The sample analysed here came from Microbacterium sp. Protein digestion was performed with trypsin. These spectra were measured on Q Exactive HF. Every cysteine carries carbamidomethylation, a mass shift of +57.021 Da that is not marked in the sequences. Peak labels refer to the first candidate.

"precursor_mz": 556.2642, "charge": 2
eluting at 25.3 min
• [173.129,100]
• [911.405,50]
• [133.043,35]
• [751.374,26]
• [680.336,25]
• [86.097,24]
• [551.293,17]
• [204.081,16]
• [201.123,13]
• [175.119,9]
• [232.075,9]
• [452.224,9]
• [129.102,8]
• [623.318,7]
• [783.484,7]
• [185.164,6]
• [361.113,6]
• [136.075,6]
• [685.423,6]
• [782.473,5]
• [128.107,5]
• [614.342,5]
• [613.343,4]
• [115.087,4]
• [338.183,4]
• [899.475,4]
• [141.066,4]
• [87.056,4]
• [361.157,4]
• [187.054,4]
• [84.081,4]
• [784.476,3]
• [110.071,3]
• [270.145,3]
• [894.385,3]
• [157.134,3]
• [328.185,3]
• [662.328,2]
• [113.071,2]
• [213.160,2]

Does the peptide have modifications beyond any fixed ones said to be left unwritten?
No reportable modification.

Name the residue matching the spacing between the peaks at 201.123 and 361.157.
The spacing of 160.034 matches cysteine (C) with carbamidomethylation, whose residue mass is 160.031.

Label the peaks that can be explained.
y1: 175.119
y2: 338.183
y3: 452.224
y4: 551.293
y5: 680.336
y6: 751.374
y7: 911.405
b2: 201.123
b3: 361.157
y5-H2O: 662.328
y7-NH3: 894.385
a2: 173.129
int(CA-CO): 204.081
int(CA): 232.075
immonium L/I: 86.097
immonium N: 87.056
immonium C(cam): 133.043
immonium Y: 136.075

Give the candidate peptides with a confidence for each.
SICAEVNYR, probability 0.99

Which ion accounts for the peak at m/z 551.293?
The ion y4 accounts for m/z 551.293: the last 4 residues (VNYR), charge 1+.